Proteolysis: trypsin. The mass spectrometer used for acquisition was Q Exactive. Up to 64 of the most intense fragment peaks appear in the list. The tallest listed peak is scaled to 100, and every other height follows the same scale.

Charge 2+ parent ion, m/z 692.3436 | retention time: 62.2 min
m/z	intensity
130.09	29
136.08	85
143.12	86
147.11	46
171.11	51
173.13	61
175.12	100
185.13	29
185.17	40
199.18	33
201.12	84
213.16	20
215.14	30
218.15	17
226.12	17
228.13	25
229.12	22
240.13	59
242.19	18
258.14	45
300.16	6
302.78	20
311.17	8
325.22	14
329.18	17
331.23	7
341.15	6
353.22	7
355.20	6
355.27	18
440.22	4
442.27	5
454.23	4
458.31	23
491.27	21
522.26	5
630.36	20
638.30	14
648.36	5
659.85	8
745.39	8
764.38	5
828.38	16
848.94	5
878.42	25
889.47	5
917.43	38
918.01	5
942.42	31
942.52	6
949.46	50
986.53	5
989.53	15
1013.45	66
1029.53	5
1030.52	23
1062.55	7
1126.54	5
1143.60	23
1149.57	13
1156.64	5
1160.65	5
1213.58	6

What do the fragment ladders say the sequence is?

With a charge of 2+, the precursor at m/z 692.3436 amounts to 1382.673 Da as a neutral molecule.

y-ion series, C-terminus onward, starting at 19.018 (water plus a proton):
y1 147.11: +128.09 = K
y2 218.15: +71.04 = A
y3 331.23: +113.08 = L/I
y4 491.27: +160.04 = C(+57.02)
y5 638.30: +147.03 = M(+15.99)
y6 828.38: +190.08 = W(+3.99)
y7 942.42: +114.04 = N
y8 1013.45: +71.03 = A
y9 1126.54: +113.09 = L/I
y10 1213.58: +87.04 = S
Beyond the last y ion, up to the whole peptide (MH+): 170.10 = tentatively A + V, or G + L/I, order unknown

b series, read from the N-terminus, starting from a proton (1.007):
b2 171.11: +170.10 = tentatively A + V, or G + L/I, order unknown
b3 258.14: +87.03 = S
b5 442.27: +184.13 = tentatively A + L/I, order unknown

Sequence with mass gaps: <170.10>SLANW(kyn)M(ox)C(cam)LAK. Leu and Ile weigh the same, so both are written L.

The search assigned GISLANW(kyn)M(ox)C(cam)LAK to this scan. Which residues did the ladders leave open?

The gap of 170.10 is GI, calculated 170.106.
Calculated mass 1382.669 Da; observed 1382.673 Da.

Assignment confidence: probable, 90%
Marked peaks: 143.12 (a2), 201.12 (y2-NH3), 1013.45 (y8), 240.13 (b3-H2O), 171.11 (b2), 949.46 (y8-CH4SO), 147.11 (y1), 258.14 (b3), 942.42 (y7), 185.13 (internal-LA), 130.09 (y1-NH3), 878.42 (y7-CH4SO), 491.27 (y4), 218.15 (y2), 828.38 (y6), 638.30 (y5), 1149.57 (y10-CH4SO), 353.22 (b4-H2O), 331.23 (y3), 1213.58 (y10), 1126.54 (y9), 764.38 (y6-CH4SO), 442.27 (b5)